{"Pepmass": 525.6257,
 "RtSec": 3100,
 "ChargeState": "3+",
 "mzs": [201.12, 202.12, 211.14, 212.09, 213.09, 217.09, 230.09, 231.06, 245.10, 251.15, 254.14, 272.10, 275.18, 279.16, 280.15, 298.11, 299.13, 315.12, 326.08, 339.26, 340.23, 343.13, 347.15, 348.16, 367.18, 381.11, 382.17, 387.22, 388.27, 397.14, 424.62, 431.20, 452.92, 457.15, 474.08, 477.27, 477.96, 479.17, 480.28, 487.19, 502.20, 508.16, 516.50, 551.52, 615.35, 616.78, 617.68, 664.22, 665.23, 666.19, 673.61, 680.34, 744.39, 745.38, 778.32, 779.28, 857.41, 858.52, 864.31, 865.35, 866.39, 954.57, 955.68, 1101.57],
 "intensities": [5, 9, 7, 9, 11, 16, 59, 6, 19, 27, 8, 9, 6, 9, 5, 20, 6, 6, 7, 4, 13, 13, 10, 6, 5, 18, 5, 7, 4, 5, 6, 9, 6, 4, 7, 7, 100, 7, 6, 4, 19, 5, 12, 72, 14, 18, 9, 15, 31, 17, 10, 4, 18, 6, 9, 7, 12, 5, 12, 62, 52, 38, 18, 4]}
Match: DNIMFPLEIAGVKK
How sure: high, 99%
Formula: C72H119N17O20S
Precursor mass error: +0.9 ppm
Share of listed intensity explained: 49%
Protein match: Methionine import ATP-binding protein MetN (metN, O32169)
Order taken from the database: D1-N2, G11-V12
Marked peaks: 275.18 [y2] | 431.20 [y4] | 502.20 [y5] | 615.35 [y6] | 744.39 [y7] | 857.41 [y8] | 954.57 [y9] | 477.96 [y9 2+] | 1101.57 [y10] | 551.52 [y10 2+] | 616.78 [y11 2+] | 673.61 [y12 2+] | 230.09 [b2] | 343.13 [b3] | 474.08 [b4] | 212.09 [b2-H2O] | 213.09 [b2-NH3] | 326.08 [b3-NH3] | 457.15 [b4-NH3] | 202.12 [a2] | 315.12 [a3] | 745.38 [y7 M+1] | 858.52 [y8 M+1] | 955.68 [y9 M+1]

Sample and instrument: The sample under study is from Bacillus subtilis subsp. subtilis NCIB 3610 = ATCC 6051 = DSM 10. Sample details: strain: NCIB 3610; material: pellicle biofilm cells; time: 28 h. Digest: trypsin. The technique used to fragment the peptides was HCD. Expect fragment mass errors of up to 0.5 m/z.